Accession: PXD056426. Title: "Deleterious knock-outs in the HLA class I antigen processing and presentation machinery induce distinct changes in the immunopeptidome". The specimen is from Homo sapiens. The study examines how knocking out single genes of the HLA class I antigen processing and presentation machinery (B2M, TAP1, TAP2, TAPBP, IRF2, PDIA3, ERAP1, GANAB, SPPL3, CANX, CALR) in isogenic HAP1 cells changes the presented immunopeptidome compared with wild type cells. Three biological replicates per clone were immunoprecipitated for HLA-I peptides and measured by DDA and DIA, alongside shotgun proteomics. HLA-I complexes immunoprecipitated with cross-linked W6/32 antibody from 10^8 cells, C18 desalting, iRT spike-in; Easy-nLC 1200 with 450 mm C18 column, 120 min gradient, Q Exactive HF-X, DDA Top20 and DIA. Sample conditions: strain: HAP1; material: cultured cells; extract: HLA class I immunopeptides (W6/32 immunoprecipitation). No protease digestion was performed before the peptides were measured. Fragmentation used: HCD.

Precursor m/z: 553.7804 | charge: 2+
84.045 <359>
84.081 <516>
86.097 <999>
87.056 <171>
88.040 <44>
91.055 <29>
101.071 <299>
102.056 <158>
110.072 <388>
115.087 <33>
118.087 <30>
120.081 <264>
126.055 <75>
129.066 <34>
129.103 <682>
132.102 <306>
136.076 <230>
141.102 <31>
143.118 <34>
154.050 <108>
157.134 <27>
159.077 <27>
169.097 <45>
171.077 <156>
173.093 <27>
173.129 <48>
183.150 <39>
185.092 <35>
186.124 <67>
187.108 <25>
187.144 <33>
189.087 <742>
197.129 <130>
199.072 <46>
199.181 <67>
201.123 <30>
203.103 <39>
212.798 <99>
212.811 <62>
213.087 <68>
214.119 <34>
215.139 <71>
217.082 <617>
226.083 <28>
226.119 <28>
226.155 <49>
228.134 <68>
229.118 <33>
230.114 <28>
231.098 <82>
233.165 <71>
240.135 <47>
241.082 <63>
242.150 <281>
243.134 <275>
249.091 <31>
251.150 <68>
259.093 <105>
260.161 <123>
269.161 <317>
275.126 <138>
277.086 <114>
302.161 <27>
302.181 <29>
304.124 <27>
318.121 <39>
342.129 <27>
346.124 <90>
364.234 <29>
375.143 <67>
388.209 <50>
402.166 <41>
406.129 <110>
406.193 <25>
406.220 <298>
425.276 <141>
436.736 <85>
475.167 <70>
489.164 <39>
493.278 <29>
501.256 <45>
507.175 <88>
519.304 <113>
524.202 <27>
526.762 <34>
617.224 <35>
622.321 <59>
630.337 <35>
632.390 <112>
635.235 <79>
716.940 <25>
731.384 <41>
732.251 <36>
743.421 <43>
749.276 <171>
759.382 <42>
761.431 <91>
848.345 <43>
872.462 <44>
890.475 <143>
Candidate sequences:
- SEEELIHHL: 0.99
Calculated mass: 1105.5404 Da | Precursor mass error: +5.3 ppm | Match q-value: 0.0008 | From protein: Activity-dependent neuroprotector homeobox protein 2 (ADNP2, Q6IQ32) | Protein positions: 757-765 | Protein's organism: Homo sapiens | Observed mass: 1105.546 Da
Fragment annotation: [(86.097, "immonium L/I"), (189.087, "a2"), (217.082, "b2"), (110.072, "immonium H"), (84.045, "immonium E-H2O"), (269.161, "y2"), (132.102, "y1"), (406.220, "y3"), (102.056, "immonium E"), (890.475, "y7"), (519.304, "y4"), (632.390, "y5"), (761.431, "y6"), (346.124, "b3"), (436.736, "y7-H2O²⁺"), (475.167, "b4"), (251.150, "y2-H2O"), (388.209, "y3-H2O"), (199.072, "b2-H2O"), (501.256, "y8-H2O²⁺"), (872.462, "y7-H2O"), (743.421, "y6-H2O"), (493.278, "int ELIH"), (364.234, "int LIH")]